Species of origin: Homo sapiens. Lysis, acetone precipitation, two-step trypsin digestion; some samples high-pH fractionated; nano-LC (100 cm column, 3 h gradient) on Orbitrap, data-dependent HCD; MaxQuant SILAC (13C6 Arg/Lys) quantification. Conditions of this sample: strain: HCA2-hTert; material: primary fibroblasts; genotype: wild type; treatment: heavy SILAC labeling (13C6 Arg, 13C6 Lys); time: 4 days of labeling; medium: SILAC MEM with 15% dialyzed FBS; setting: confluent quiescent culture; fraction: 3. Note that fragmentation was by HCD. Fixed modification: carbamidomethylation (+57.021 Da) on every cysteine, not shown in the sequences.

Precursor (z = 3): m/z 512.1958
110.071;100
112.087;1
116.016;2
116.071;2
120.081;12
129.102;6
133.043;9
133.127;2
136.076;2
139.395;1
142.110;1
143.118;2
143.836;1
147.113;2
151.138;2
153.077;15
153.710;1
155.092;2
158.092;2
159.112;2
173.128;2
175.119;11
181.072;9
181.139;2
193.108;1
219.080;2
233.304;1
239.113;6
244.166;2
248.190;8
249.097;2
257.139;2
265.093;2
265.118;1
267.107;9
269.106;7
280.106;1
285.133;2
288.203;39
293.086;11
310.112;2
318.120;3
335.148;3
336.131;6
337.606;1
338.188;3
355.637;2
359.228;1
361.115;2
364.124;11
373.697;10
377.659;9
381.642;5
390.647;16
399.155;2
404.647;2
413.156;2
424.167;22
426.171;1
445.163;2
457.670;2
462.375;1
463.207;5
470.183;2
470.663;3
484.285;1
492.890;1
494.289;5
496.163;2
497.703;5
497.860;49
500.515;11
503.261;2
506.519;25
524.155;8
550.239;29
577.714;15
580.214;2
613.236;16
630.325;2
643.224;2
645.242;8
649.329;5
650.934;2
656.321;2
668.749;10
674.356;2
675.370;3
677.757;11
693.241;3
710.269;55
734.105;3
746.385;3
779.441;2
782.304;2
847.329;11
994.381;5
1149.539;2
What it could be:
1. (+43.01)-HEACFHCSQCR: 0.99
Modified residues: carbamylation on the N-terminus; Explained intensity: 56%; Bonds covered: 10 of 10; Species: Homo sapiens; Precursor neutral mass: 1533.566 Da
Explained peaks:
y1 175.119
y2 335.148
y3 463.207
y4 550.239
y5 710.269
y5++ 355.637
y6 847.329
y6++ 424.167
y7++ 497.703
y8++ 577.714
y9++ 613.236
y10++ 677.757
b1 181.072
b2 310.112
b6++ 413.156
y1-NH3 158.092
y2-NH3 318.120
y4-NH3++ 267.107
y5-NH3 693.241
y10-H2O++ 668.749
a1 153.077
precursor-NH3+++ 506.519
int. FH-CO 257.139
int. FH 285.133
int. EAC 361.115
int. CFH 445.163
immonium H 110.071
immonium R-NH3 112.087
immonium F 120.081
immonium C(cam) 133.043